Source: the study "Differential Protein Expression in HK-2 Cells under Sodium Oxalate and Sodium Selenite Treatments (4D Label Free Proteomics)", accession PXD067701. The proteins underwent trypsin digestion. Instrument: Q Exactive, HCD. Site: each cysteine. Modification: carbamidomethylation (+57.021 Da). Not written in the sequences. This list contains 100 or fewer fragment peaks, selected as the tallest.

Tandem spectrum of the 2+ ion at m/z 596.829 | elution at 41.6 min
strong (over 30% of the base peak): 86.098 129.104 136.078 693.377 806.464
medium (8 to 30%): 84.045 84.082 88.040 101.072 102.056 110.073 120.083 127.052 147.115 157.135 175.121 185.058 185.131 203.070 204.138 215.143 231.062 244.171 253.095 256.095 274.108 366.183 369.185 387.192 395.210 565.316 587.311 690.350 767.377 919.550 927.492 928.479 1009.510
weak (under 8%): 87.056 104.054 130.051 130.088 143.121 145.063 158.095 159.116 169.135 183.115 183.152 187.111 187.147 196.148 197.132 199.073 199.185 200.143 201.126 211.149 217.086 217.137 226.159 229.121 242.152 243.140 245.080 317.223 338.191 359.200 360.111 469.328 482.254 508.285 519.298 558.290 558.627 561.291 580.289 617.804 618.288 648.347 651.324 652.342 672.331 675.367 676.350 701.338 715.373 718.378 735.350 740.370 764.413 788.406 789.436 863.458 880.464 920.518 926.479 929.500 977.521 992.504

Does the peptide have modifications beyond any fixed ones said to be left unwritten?
Negative.

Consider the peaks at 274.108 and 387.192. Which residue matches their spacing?
The spacing of 113.084 matches leucine or isoleucine (L/I), whose residue mass is 113.084.

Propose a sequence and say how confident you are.
GSELIQGLGYR
Assignment confidence: 0.99

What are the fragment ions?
[(175.121, "y1"), (338.191, "y2"), (395.210, "y3"), (565.316, "y5"), (693.377, "y6"), (806.464, "y7"), (919.550, "y8"), (145.063, "b2"), (274.108, "b3"), (387.192, "b4"), (158.095, "y1-NH3"), (676.350, "y6-NH3"), (789.436, "y7-NH3"), (127.052, "b2-H2O"), (256.095, "b3-H2O"), (369.185, "b4-H2O"), (359.200, "a4"), (84.045, "Imm-E-H2O"), (86.098, "Imm-L/I"), (101.072, "Imm-Q"), (102.056, "Imm-E"), (136.078, "Imm-Y")]

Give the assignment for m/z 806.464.
The peak at m/z 806.464 belongs to y7, i.e. the last 7 residues (IQGLGYR), charge 1+.

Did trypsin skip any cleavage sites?
The peptide contains none.